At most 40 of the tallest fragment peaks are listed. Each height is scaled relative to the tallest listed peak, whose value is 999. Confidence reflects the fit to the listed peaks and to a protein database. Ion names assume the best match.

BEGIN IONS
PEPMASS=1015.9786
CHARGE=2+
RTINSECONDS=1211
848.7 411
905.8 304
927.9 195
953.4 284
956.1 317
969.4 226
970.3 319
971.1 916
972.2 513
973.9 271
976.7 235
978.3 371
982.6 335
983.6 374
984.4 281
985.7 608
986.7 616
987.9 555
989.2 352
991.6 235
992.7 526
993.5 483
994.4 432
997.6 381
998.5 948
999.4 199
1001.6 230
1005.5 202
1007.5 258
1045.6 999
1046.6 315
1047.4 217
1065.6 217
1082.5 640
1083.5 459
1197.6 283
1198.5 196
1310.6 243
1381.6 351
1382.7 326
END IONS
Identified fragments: 1082.5 y9, 1197.6 y10, 1310.6 y11, 1381.6 y12, 848.7 y16++, 905.8 y17++, 1065.6 y9-NH3, 1083.5 y9 M+1, 1198.5 y10 M+1, 1382.7 y12 M+1
Putative IDs: {"GYDSAGVAIDGNNHEVKER": "strong, 90%"}
Modified residues: none | Elemental formula: C84H131N27O32 | Monoisotopic mass: 2029.9453 Da | Explained intensity: 22% | Bond coverage: 6 of 18 | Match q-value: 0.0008 | Source protein: Glutamine--fructose-6-phosphate aminotransferase [isomerizing] 2 (Gfpt2, Q9Z2Z9) | Location: 34-52 | Taxon: Mus musculus | Neutral mass: 2029.943 Da

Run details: Material from Mus musculus was analysed. Digestion protease: trypsin. Instrument: Orbitrap Fusion ETD. Expect fragment mass errors of up to 0.5 m/z.